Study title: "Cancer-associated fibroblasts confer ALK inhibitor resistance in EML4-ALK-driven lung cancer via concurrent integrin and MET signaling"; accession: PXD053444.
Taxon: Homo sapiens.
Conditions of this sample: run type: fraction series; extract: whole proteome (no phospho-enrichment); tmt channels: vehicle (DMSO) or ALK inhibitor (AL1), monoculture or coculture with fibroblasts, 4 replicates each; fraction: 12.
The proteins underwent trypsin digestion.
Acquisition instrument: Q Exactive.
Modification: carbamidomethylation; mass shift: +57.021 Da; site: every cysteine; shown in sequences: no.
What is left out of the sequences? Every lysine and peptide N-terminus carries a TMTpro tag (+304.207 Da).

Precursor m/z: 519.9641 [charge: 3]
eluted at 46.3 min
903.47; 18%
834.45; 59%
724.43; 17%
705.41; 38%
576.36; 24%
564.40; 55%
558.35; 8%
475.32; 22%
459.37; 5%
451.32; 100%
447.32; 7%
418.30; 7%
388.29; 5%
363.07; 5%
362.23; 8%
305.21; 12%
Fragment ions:
y1	451.32
b5	834.45
y2	564.40
b4	705.41
b3	576.36
b2	475.32
y3	724.43
cleaved tag	305.21
b3-H2O	558.35
b1	362.23
a2	447.32
Likeliest peptide: GITEECLK
P(correct): 99%
Formula: C55[13C]14H118N12[15N]4O21S; Theoretical neutral mass: 1556.8729 Da; Mass error: -1.6 ppm; Cleavages seen: 7 of 7; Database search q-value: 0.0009; Source protein: Apoptotic chromatin condensation inducer in the nucleus (ACIN1, Q9UKV3); Residues: 541-548; Residues whose order the peaks leave open: none